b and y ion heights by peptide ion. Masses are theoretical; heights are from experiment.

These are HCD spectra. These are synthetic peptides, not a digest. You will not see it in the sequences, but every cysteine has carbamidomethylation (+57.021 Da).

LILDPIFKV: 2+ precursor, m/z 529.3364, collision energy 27
227.1754	45	b2
246.1812	7	y2
302.1969	4	y5^2
340.2595	3	b3
393.2496	7	y3
455.2864	5	b4
472.7944	2	y8^2
506.3337	1	y4
603.3865	41	y5
665.4232	2	b6
718.4134	20	y6
812.4916	2	b7
831.4974	100	y7
944.5815	10	y8

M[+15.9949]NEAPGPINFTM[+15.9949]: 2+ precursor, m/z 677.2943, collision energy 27
166.0532	100	y1
262.0856	29	b2
267.1009	50	y2
391.1282	39	b3
414.1693	16	y3
462.1653	52	b4
528.2123	42	y4
616.2396	8	b6
738.3491	6	y6
826.3763	15	b8
892.4233	79	y8
940.4193	14	b9
963.4604	8	y9
1087.4877	13	b10

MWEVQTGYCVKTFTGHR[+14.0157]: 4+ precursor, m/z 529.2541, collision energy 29
189.1346	13	y1
318.1271	34	b2
326.1935	3	y2
383.2150	19	y3
428.2169	3	y10^3
430.7405	8	y7^2
447.1697	32	b3
480.2747	28	y8^2
484.2627	23	y4
546.2381	22	b4
560.2900	42	y9^2
631.3311	18	y5
641.8217	30	y10^2
670.3324	80	y11^2
674.2966	4	b5
720.8563	100	y12^2
732.3787	33	y6
784.8856	27	y13^2
834.4197	16	y14^2
860.4737	21	y7
898.9410	5	y15^2
959.5421	10	y8

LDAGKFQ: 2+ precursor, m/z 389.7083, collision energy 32
147.0764	100	y1
229.1183	71	b2
294.1448	14	y2
422.2398	15	y3
479.2613	27	y4
550.2984	37	y5
665.3253	27	y6

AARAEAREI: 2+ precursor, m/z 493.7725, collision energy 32
132.1019	17	y1
143.0815	26	b2
261.1445	3	y2
299.1826	25	b3
363.7039	65	b7^2
370.2197	4	b4
417.2456	7	y3
422.7354	12	y7^2
428.2252	41	b8^2
458.2540	5	y8^2
488.2827	100	y4
499.2623	98	b5
570.2994	22	b6
617.3253	32	y5
688.3624	94	y6

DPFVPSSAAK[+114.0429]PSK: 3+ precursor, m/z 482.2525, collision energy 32
147.1128	12	y1
213.0870	15	b2
234.1448	14	y2
287.1714	3	y4^2
322.6899	8	y5^2
331.1976	100	y3
358.2085	4	y6^2
360.1554	66	b3
459.2238	46	b4
493.7669	36	y9^2
543.3011	3	y10^2
556.2766	3	b5
573.3355	37	y4
643.3086	2	b6
644.3726	41	y5
715.4097	17	y6
730.3406	3	b7
801.3777	5	b8
802.4418	22	y7
889.4738	15	y8
986.5266	14	y9

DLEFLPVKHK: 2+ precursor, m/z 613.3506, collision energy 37
147.1128	8	y1
229.1183	100	b2
284.1717	60	y2
304.6976	7	y5^2
358.1609	67	b3
361.2396	2	y6^2
412.2667	20	y3
505.2293	7	b4
511.3351	4	y4
608.3879	52	y5
721.4719	11	y6
868.5403	9	y7
997.5829	6	y8

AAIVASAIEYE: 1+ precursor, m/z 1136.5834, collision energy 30
143.0815	5	b2
148.0604	11	y1
256.1656	100	b3
311.1237	32	y2
355.2340	79	b4
426.2711	73	b5
513.3031	68	b6
584.3402	88	b7
697.4243	21	b8
826.4669	12	b9

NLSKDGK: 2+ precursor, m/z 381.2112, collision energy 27
147.1128	4	y1
204.1343	39	y2
228.1343	15	b2
319.1612	16	y3
324.1898	15	y6^2
447.2562	8	y4
534.2882	100	y5
558.2882	16	b5
647.3723	16	y6

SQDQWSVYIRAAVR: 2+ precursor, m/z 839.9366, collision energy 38
175.1190	94	y1
216.0979	62	b2
274.1874	5	y2
331.1248	37	b3
345.2245	5	y3
416.2616	26	y4
424.7587	4	y7^2
459.1834	16	b4
474.2929	4	y8^2
517.8089	5	y9^2
610.8486	14	y10^2
645.2627	7	b5
674.8779	100	y11^2
732.3913	7	y12^2
848.5101	4	y7
947.5785	3	y8
1034.6106	11	y9
1504.7543	5	b13

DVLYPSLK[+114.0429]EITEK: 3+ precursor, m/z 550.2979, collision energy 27
147.1128	3	y1
215.1026	18	b2
328.1867	6	b3
377.2031	3	y3
431.2375	2	y6^2
487.7795	1	y7^2
490.2871	2	y4
531.2955	2	y8^2
579.8219	100	y9^2
619.3297	3	y5
661.3535	30	y10^2
717.8956	10	y11^2
861.4677	4	y6
974.5517	2	y7
1061.5837	3	y8
1158.6365	15	y9